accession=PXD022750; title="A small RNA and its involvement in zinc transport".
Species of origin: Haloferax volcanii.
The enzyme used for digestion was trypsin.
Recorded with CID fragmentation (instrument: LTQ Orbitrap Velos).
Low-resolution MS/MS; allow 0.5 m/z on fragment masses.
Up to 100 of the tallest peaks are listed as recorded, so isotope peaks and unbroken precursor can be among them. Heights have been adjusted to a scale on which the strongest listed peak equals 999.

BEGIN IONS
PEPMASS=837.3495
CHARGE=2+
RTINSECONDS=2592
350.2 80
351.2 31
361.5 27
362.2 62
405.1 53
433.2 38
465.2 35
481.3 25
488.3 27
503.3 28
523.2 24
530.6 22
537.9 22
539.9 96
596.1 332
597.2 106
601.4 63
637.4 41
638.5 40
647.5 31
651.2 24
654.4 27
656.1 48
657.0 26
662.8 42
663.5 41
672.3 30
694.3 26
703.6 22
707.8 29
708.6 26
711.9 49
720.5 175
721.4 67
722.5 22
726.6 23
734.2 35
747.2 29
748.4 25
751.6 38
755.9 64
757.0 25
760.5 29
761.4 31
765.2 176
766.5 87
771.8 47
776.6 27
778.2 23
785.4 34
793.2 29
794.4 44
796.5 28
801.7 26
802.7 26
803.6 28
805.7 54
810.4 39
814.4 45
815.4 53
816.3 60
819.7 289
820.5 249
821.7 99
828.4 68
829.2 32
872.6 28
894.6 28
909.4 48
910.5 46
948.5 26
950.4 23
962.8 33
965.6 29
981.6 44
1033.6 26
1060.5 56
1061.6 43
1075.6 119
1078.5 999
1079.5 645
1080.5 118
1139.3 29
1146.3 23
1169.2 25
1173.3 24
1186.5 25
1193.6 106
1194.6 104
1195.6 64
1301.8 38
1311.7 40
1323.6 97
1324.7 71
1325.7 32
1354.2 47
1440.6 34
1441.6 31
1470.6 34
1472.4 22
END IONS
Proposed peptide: YADMDPSEGGYHFGK - almost certain
Formula: C74H100N18O25S | Precursor mass error: +1.0 ppm | Explained intensity: 45% | Bond coverage: 10 of 14 | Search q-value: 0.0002 | Source protein: DUF7973 domain-containing protein (JK351_09225, A0A8T5CB36) | Residues: 107-121 | Order taken from the database: Y1-A2, G9-Y11, G14-K15
Fragment matches: 350.2 [b3]; 481.3 [b4]; 488.3 [y4]; 539.9 [y10++]; 596.1 [b5]; 597.2 [b5 iso1]; 720.5 [y13++]; 765.2 [y7]; 894.6 [y8]; 909.4 [b8]; 981.6 [y9]; 1060.5 [y10-H2O]; 1078.5 [y10]; 1079.5 [y10 iso1]; 1186.5 [b11]; 1193.6 [y11]; 1323.6 [b12]; 1470.6 [b13]